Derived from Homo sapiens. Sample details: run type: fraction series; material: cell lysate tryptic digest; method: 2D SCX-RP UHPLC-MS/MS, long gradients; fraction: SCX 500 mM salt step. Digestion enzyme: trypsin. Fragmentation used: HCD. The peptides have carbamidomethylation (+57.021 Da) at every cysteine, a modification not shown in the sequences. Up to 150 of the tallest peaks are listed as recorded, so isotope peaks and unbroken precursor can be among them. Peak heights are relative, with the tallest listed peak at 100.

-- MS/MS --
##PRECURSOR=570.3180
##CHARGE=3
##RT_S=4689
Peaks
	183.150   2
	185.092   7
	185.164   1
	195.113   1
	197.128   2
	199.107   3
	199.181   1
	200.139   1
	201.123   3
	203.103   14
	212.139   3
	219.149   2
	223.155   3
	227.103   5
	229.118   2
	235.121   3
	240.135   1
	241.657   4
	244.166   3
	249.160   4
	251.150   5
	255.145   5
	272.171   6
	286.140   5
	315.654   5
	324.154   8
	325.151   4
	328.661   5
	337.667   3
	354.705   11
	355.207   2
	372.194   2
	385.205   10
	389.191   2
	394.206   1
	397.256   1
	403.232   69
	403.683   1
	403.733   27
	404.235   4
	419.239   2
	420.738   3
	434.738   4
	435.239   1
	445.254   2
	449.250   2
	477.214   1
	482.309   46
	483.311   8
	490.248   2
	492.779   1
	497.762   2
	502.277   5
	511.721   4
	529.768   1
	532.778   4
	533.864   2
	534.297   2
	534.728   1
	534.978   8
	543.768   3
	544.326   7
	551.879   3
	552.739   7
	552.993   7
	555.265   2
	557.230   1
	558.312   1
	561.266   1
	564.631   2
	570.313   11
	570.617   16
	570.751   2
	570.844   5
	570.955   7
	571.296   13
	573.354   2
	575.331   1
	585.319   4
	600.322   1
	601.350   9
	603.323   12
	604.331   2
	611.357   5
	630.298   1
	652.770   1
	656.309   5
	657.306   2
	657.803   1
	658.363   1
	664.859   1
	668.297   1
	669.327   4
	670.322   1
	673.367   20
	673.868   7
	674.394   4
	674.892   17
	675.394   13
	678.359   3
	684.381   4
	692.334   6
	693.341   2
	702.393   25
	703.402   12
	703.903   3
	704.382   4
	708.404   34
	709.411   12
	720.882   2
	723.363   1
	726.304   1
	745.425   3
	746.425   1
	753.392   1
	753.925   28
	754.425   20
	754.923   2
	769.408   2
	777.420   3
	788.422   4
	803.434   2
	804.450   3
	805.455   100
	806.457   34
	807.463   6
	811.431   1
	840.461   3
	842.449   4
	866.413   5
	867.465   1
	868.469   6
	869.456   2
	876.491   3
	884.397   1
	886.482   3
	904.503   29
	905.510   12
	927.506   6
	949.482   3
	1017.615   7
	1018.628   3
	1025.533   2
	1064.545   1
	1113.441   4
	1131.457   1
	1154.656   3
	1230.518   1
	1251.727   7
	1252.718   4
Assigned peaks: b2-H2O (185.092), int. PP (195.113), int. VP (197.128), int. PQ(+0.98)-CO (199.107), b2 (203.103), int. HL-CO (223.155), int. PQ(+0.98) (227.103), int. PH (235.121), y4²⁺ (241.657), int. HL (251.150), y2-NH3 (255.145), y2 (272.171), b3-H2O (286.140), int. PPQ(+0.98) (324.154), b7-H2O²⁺ (337.667), y6²⁺ (354.705), y6²⁺ isotope (355.207), int. GPPH (389.191), b8-H2O²⁺ (394.206), y7²⁺ (403.232), y7²⁺ isotope (403.733), y7²⁺ 2nd isotope (404.235), int. PPHL (445.254), y4 (482.309), y4 isotope (483.311), int. PPHLV (544.326), y5 (611.357), y12²⁺ (674.892), y12²⁺ isotope (675.394), b7 (692.334), b7 isotope (693.341), y6 (708.404), y6 isotope (709.411), y14²⁺ (753.925), y14²⁺ isotope (754.425), y14²⁺ 2nd isotope (754.923), y7-NH3 (788.422), y15²⁺ (804.450), y7 (805.455), y7 isotope (806.457), y7 2nd isotope (807.463), a9 (876.491), b9-H2O (886.482), b9 (904.503), b9 isotope (905.510), y9 (1017.615), y10 (1154.656), y11 (1251.727)
Candidates, best first:
- TTTGPPHLVPPQ(+0.98)PLPR: 0.99
Elemental formula: C78H125N21O22 | Calculated mass: 1707.9308 Da | Precursor error: +0.8 ppm | From protein: Transcription termination factor 2 (TTF2, Q9UNY4) | Organism: Homo sapiens | Precursor neutral mass: 1707.932 Da